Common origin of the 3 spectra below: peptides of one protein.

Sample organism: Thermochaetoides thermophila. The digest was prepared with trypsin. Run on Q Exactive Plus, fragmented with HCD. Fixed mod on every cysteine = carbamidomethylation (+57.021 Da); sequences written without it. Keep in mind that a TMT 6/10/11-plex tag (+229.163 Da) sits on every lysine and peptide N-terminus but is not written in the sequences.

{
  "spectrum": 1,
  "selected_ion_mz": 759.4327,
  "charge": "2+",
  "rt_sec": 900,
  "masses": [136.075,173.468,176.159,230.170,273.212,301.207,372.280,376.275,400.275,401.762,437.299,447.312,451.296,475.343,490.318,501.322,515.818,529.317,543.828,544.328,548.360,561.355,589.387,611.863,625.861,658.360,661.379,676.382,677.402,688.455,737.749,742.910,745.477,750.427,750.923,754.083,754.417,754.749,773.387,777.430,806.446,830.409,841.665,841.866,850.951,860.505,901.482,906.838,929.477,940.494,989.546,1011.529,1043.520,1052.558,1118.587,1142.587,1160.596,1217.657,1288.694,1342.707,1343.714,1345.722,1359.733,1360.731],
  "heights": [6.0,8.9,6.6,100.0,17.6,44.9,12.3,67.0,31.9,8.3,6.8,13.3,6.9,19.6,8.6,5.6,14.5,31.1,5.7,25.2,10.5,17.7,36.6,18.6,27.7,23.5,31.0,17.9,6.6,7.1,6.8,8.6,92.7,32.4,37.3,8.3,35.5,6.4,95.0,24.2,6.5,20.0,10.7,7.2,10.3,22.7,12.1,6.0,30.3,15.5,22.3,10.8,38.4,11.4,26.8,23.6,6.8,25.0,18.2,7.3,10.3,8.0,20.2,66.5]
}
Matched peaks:
230.170: cleaved tag
273.212: a1
301.207: b1
372.280: a2
376.275: y1
400.275: b2
475.343: y2
501.322: a3
529.317: b3
589.387: y3
658.360: b4
688.455: y4
745.477: y5
750.427: prec-H2O++
750.923: prec-NH3++
773.387: b5
830.409: b6
860.505: y6
901.482: a7
929.477: b7
989.546: y7
1043.520: b8
1118.587: y8
1142.587: b9
1217.657: y9
ID: AVEEDGVNVK - 99%

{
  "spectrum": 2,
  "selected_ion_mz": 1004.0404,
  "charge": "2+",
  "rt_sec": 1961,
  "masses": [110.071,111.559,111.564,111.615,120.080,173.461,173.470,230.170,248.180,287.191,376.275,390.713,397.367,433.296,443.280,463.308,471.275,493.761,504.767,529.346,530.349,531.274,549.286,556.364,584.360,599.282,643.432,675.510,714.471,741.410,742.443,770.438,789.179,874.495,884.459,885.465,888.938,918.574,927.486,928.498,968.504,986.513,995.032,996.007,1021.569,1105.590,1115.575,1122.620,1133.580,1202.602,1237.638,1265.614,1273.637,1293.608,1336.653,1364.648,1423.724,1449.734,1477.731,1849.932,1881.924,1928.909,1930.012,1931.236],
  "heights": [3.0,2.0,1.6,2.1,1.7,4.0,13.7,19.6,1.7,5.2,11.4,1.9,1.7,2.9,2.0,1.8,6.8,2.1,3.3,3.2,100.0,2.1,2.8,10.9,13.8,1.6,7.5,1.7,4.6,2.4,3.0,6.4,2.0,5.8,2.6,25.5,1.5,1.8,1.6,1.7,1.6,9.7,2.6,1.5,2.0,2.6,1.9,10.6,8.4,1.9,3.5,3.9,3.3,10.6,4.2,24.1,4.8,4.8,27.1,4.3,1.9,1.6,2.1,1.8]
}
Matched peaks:
120.080: immonium F
230.170: cleaved tag
287.191: b1
376.275: y1
433.296: y2
443.280: a3
471.275: b3
530.349: y3
556.364: a4
584.360: b4
599.282: int PSIWD
643.432: y4
714.471: y5
742.443: a5
770.438: b5
874.495: y6
885.465: b6
968.504: b7-H2O
986.513: b7
995.032: prec-H2O++
1021.569: y7
1105.590: y8-NH3
1115.575: b8-H2O
1122.620: y8
1133.580: b8
1237.638: y9
1265.614: a9
1293.608: b9
1336.653: a10
1364.648: b10
1423.724: y10
1449.734: a11
1477.731: b11
ID: GPSIWDTFCAIPGK - 99%

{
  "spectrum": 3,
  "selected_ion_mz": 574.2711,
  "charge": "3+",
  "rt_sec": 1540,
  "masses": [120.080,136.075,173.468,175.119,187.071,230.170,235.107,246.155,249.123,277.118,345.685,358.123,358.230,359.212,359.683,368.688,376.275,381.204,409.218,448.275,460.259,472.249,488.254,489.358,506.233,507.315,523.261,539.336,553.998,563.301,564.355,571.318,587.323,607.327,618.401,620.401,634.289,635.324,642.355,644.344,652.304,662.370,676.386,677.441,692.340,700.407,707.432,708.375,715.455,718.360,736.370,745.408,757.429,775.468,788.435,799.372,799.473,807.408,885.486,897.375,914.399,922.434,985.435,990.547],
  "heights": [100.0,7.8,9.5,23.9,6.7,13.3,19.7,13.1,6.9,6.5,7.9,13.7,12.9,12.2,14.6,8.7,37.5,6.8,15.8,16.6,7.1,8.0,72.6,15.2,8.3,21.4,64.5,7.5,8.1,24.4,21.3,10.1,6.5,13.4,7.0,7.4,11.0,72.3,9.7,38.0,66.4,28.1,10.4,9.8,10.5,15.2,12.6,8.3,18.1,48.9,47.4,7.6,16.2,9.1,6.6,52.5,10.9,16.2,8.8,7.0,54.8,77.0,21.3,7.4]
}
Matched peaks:
120.080: immonium F
136.075: immonium Y
175.119: y1
187.071: int AD
230.170: cleaved tag
235.107: int YA
246.155: y2
249.123: int FT
277.118: int EF
359.212: b1
409.218: y3
460.259: a2
488.254: b2
506.233: y4-NH3
523.261: y4
607.327: a3
634.289: y5-H2O
635.324: b3
652.304: y5
708.375: a4
718.360: b4-H2O
736.370: b4
799.372: y6
807.408: b5
897.375: y7-NH3
914.399: y7
922.434: b6
985.435: y8
ID: EEFTADFENYAR - 99%

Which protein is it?
beta-glucosidase (CTHT_0070390, G0SHK8, Chaetomium thermophilum).

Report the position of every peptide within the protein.
GPSIWDTFCAIPGK (28-41), EEFTADFENYAR (138-149), AVEEDGVNVK (413-422).

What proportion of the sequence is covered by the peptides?
36 of 500 residues (7%).